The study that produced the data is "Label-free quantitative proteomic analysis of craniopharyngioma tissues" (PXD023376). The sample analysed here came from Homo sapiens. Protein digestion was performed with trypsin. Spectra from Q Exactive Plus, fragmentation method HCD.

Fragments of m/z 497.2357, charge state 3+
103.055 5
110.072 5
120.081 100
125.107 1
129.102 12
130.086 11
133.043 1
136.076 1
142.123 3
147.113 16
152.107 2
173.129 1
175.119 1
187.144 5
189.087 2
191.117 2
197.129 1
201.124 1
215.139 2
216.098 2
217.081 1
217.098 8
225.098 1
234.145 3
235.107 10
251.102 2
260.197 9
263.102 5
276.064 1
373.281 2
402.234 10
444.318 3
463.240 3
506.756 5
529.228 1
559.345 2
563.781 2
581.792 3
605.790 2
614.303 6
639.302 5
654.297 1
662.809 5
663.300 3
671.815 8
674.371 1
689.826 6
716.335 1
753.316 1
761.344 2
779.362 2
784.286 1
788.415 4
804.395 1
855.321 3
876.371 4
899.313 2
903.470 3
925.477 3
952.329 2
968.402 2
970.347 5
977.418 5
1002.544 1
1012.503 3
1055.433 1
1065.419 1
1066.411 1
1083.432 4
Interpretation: FDTNSHNDDALLK - secure
PTMs: none
Theoretical neutral mass: 1488.6845 Da
Precursor mass error: +0.5 ppm
Bonds covered: 12 of 12
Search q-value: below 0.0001
Protein's organism: Homo sapiens
Residues the ladder does not order: none
Ions assigned: {"120.081": "imm(F)", "147.113": "y1", "129.102": "y1-H2O", "130.086": "y1-NH3", "235.107": "a2", "260.197": "y2", "671.815": "y12++", "614.303": "y11++", "506.756": "y9++", "263.102": "b2", "662.809": "y12-H2O++", "110.072": "imm(H)", "187.144": "y3++", "788.415": "y7", "444.318": "y4", "463.240": "y8++", "925.477": "y8", "1012.503": "y9", "563.781": "y10++", "189.087": "internal DT-CO", "605.790": "y11-NH3++", "216.098": "internal TN", "559.345": "y5", "373.281": "y3", "217.081": "internal DT", "225.098": "internal SH", "674.371": "y6"}